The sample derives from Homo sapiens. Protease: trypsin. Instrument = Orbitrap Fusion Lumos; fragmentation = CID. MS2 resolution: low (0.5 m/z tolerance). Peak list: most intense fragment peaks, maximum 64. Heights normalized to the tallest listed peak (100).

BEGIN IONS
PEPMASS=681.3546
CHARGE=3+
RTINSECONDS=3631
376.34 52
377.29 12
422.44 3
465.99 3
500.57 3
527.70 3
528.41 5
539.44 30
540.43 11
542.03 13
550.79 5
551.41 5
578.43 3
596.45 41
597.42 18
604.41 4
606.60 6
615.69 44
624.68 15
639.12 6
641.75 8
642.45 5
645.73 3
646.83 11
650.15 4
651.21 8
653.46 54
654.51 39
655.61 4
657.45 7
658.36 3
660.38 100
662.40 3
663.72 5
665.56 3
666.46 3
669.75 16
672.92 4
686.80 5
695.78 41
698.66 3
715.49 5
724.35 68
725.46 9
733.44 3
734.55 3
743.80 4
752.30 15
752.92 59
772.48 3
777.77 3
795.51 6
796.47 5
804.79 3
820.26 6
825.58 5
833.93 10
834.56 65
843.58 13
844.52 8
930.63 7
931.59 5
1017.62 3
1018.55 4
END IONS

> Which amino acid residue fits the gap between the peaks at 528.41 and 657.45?
The spacing of 129.04 matches glutamate (E), whose residue mass is 129.04.

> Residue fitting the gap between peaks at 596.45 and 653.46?
The residue mass of glycine (G) is 57.02, which matches the gap of 57.01.

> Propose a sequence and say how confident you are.
(+229.16)-NLAEDASSTEAAGGYK(+229.16)
Probability correct: 0.99
Other candidates: n/a

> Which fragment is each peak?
{"376.34": "y1", "377.29": "y1 13C", "528.41": "b3", "539.44": "y2", "540.43": "y2 13C", "578.43": "y3-H2O", "596.45": "y3", "597.42": "y3 13C", "624.68": "b10++", "653.46": "y4", "657.45": "b4", "658.36": "b4 13C", "695.78": "b12++", "724.35": "y5 or b13++", "752.30": "b14++", "772.48": "b5", "795.51": "y6", "833.93": "b15++", "843.58": "b6", "844.52": "b6 13C", "930.63": "b7", "1017.62": "b8"}

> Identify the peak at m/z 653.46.
The ion at m/z 653.46 is y4, corresponding to the last 4 residues (GGYK), charge 1+.

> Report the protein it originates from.
Rho guanine nucleotide exchange factor 11 (ARHGEF11, O15085), residues 1306 to 1321.

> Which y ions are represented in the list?
y1, y2, y3, y4 and y6.